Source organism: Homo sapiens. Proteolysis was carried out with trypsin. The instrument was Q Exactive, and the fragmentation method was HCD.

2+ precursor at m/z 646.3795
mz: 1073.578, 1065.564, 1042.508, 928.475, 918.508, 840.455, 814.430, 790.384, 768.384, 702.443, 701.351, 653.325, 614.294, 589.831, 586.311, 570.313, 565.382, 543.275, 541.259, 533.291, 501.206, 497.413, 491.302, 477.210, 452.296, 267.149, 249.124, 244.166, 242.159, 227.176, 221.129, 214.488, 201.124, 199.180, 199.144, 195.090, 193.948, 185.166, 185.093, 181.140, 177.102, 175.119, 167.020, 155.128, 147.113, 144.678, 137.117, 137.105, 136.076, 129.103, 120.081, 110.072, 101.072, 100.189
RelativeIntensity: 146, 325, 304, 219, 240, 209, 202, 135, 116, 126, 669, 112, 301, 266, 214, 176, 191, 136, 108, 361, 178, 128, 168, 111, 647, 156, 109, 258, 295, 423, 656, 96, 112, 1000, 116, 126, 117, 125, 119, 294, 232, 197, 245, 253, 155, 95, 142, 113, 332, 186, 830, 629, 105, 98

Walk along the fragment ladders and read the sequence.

The 2+ precursor at m/z 646.3795 corresponds to a neutral mass of 1290.744 Da.

Take water plus a proton (19.018) as the start and read the y series from the C-terminus:
y1 155.128: +136.110 = K(+8.01)
y2 242.159: +87.031 = S
y4 452.296: +210.137 = a gap (could be L/I + P, in either order)
y5 565.382: +113.086 = L/I
y6 702.443: +137.061 = H
y8 918.508: +216.065 = a gap (could be D + T, or E + S, in either order)
y9 1065.564: +147.056 = F
End of the y ladder to MH+: 226.19 = maybe L/I + L/I

Beginning at a proton (1.007), read the b ions from the N-terminus:
b2 227.176: +226.169 = maybe L/I + L/I
b ion 840.455: +613.279 = residues left unassigned

Together the steps give [gap 226.169]F[gap 216.065]HL[gap 210.137]SK[+8.0142], with each open stretch written as its mass. L = Leu or Ile.

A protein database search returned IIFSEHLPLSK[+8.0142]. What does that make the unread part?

226.169 = II (calculated 226.168)
216.065 = SE (calculated 216.075)
210.137 = PL (calculated 210.137)
Whole peptide: calculated 1290.743 Da, measured 1290.744.

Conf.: confident
Peak labels: 110.072 -> imm H; 120.081 -> imm F; 137.117 -> y1-H2O; 155.128 -> y1; 199.180 -> a2; 201.124 -> LS internal; 227.176 -> b2; 242.159 -> y2; 452.296 -> y4; 501.206 -> FSEH internal; 533.291 -> y9++; 565.382 -> y5; 589.831 -> y10++; 702.443 -> y6; 840.455 -> b7; 918.508 -> y8; 1065.564 -> y9